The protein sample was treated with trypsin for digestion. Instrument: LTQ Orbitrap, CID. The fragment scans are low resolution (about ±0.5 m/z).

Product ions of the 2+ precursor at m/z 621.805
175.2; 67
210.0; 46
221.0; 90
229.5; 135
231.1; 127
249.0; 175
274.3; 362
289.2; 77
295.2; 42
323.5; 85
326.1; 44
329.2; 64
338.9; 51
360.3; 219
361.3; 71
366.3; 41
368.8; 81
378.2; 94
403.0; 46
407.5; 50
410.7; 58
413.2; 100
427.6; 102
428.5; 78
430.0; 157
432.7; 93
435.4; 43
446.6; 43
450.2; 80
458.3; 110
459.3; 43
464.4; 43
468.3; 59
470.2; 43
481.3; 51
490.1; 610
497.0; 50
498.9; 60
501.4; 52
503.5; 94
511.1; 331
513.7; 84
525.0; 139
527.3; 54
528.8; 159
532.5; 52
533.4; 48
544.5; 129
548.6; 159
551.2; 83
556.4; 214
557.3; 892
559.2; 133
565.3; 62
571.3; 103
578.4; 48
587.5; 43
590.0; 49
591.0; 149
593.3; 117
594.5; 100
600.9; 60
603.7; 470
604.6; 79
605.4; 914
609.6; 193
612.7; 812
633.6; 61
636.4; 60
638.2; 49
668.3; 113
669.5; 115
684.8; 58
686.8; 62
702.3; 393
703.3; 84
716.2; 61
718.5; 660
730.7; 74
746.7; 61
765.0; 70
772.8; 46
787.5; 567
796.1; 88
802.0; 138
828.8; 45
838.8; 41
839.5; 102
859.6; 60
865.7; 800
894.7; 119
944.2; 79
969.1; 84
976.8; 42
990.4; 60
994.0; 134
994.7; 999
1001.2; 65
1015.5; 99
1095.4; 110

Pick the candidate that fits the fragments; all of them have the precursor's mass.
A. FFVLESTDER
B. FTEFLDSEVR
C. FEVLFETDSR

The answer is B. Number of matched b and y ions: 6 for A, 15 for B and 5 for C.

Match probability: 99%
Fragment assignments: 175.2: y1; 231.1: b2-H2O; 249.0: b2; 274.3: y2; 360.3: b3-H2O; 361.3: b3-H2O M+1; 378.2: b3; 490.1: y4; 548.6: y9^2+; 587.5: y5-H2O; 605.4: y5; 612.7: prec-H2O^2+; 718.5: y6; 865.7: y7; 994.7: y8